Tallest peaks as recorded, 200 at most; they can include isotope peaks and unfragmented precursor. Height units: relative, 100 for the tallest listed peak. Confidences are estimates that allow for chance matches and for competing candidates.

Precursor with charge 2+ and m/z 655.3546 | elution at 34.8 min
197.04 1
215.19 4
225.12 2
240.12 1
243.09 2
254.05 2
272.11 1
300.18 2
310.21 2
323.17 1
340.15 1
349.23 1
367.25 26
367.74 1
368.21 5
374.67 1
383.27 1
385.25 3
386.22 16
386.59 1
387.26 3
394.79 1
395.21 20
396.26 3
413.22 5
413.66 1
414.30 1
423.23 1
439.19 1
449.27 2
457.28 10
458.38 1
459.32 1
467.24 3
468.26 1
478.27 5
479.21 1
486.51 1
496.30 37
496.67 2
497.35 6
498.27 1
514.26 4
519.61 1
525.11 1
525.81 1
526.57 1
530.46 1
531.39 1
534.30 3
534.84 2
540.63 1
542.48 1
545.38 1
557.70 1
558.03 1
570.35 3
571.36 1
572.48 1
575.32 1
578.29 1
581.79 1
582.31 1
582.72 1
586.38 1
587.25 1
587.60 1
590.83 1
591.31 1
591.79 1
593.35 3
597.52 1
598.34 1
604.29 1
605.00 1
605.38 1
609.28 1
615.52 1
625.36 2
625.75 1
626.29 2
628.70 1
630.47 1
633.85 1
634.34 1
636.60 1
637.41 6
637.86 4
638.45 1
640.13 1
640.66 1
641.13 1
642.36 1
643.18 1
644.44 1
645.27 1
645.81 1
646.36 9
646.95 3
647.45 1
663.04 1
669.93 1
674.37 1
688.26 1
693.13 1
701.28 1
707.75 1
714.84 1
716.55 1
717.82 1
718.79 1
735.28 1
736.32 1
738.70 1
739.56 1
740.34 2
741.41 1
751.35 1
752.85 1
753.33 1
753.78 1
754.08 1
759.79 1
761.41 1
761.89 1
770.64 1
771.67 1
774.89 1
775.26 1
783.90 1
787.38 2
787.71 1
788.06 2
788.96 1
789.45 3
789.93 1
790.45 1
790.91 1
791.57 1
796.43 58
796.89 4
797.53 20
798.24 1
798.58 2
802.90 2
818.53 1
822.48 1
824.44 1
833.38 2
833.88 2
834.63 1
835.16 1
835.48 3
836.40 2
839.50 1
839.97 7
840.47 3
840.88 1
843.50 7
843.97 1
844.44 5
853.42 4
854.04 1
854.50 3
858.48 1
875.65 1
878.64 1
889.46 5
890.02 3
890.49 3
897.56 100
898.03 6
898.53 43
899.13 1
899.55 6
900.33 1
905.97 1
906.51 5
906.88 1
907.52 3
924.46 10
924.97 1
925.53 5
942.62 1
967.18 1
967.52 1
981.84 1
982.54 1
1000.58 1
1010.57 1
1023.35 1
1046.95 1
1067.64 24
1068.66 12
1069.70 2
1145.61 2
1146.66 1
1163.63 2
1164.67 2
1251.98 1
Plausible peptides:
1. EIGITPLEFYK (prob. 99%)
PTMs: none
Molecular formula: C63H96N12O18
Calculated mass: 1308.6966 Da
Precursor error: -1.5 ppm
Backbone bonds with an ion: 6 of 10
Protein: Aminopeptidase (Blon_2423, B7GP82)
Protein positions: 298-308
Protein's organism: Bifidobacterium longum
Measured neutral mass: 1308.695 Da
Stretches of unproven order: E1-I2, P6-E8, Y10-K11
Peak identities: 310.21 y2+, 457.28 y3+, 796.43 y6+, 897.56 y7+, 1067.64 y9+, 534.30 y9++, 243.09 b2+, 300.18 b3+, 413.22 b4+, 514.26 b5+, 853.42 b8+, 395.21 b4-H2O+, 496.30 b5-H2O+, 593.35 b6-H2O+, 835.48 b8-H2O+, 215.19 a2+, 385.25 a4+, 646.36 precursor-H2O++, 396.26 b4-H2O+ M+1, 458.38 y3+ M+1, 836.40 b8-H2O+ M+1, 1068.66 y9+ M+1

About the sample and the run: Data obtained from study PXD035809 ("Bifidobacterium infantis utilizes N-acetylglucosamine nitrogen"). The study's record names Bifidobacterium longum subsp. infantis and Bifidobacterium longum subsp. infantis ATCC 15697 = JCM 1222 = DSM 20088. Digestion enzyme: trypsin. These spectra were measured on Orbitrap Fusion. Fragments were measured at unit resolution, so match them within 0.5 m/z.